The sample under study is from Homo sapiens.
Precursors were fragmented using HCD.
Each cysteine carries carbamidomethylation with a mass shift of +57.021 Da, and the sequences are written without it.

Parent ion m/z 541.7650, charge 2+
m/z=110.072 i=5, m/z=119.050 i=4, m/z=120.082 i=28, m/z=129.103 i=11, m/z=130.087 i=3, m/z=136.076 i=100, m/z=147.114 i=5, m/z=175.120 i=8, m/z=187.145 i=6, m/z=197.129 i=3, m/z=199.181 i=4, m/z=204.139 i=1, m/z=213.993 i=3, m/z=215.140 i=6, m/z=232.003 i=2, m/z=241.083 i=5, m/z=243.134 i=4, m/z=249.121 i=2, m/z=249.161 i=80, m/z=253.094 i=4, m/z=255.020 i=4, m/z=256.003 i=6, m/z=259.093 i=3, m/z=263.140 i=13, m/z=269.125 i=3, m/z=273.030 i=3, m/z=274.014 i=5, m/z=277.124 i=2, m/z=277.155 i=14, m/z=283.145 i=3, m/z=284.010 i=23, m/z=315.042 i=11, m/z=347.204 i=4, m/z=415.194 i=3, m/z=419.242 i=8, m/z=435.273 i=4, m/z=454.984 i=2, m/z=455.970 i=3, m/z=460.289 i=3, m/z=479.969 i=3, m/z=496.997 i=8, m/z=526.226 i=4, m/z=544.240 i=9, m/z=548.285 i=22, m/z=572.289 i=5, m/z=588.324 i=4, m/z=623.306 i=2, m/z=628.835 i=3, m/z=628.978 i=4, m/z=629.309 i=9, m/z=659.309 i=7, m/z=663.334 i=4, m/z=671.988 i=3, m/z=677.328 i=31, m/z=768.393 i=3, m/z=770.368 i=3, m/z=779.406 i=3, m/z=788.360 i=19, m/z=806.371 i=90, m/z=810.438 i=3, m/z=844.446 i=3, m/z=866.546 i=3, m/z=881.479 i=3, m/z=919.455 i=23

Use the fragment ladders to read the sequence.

The precursor m/z of 541.7650 at charge 2+ translates to a neutral mass of 1081.515 Da.

The y series is read from the C-terminus and starts from water plus a proton (19.018):
y2 263.140: +244.122 = a gap that could be F + P, or L/I + M
y3 419.242: +156.102 = R
y4 548.285: +129.043 = E
y5 677.328: +129.043 = E
y6 806.371: +129.043 = E
y7 919.455: +113.084 = L/I
Last y -> MH+ (whole peptide): 163.07 = Y

Reading, N- to C-terminus: YLEEER[gap 244.122] (unresolved stretches are given as masses). L is written for L/I.

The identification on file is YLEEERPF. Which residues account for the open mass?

Gap 244.122 -> PF (244.121)
Whole peptide: calculated 1081.508 Da, measured 1081.515.

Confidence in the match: 0.99
Identified fragments: 263.14 y2 +PF, 419.24 y3 +R, 548.29 y4 +E, 677.33 y5 +E, 806.37 y6 +E, 919.46 y7 +L, 277.16 b2 +YL, 788.36 y6-H2O, 249.16 a2, 215.14 internal LE-CO, 241.08 internal EE-H2O, 243.13 internal LE, 259.09 internal EE, 415.19 internal EER, 544.24 internal EEER, 120.08 immonium F, 136.08 immonium Y